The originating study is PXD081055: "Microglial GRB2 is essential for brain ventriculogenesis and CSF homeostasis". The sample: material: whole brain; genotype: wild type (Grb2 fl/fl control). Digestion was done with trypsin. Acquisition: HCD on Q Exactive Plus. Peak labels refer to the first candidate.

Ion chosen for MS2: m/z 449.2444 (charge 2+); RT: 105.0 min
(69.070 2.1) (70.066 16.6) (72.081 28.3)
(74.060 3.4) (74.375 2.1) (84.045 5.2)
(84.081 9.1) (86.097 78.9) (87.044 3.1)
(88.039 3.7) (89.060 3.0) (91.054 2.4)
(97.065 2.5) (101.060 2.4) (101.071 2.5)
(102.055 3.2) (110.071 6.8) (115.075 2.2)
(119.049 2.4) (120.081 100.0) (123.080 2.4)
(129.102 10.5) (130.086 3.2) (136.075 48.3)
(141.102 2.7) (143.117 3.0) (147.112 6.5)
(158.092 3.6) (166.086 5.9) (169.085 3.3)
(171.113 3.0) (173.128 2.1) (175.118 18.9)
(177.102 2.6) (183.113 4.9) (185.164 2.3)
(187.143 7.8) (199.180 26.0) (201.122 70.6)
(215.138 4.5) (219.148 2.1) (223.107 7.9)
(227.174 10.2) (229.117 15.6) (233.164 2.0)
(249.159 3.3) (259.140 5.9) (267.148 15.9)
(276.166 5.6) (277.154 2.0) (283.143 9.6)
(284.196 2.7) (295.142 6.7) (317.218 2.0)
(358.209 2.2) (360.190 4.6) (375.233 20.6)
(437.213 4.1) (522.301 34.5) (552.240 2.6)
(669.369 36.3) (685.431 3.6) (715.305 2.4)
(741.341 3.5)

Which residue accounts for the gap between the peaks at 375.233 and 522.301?
Subtraction gives 147.068, which matches the residue mass of phenylalanine (F) (147.068).

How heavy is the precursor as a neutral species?
Evaluating 2 × (m/z − 1.00728) gives 896.474 Da.

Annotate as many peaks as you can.
175.12 -> y1, 276.17 -> y2, 375.23 -> y3, 522.30 -> y4, 669.37 -> y5, 229.12 -> b2, 158.09 -> y1-NH3, 259.14 -> y2-NH3, 358.21 -> y3-NH3, 88.04 -> a1, 201.12 -> a2, 267.15 -> FF-CO internal, 295.14 -> FF internal, 72.08 -> imm. V, 74.06 -> imm. T, 86.10 -> imm. L/I, 120.08 -> imm. F

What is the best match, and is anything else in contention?
DLFFVTR
Confidence: near certain, 99%

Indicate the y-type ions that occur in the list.
y1, y2, y3, y4 and y5.

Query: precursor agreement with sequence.
Taking 449.2451 as the calculated m/z, the error equals -1.5 ppm.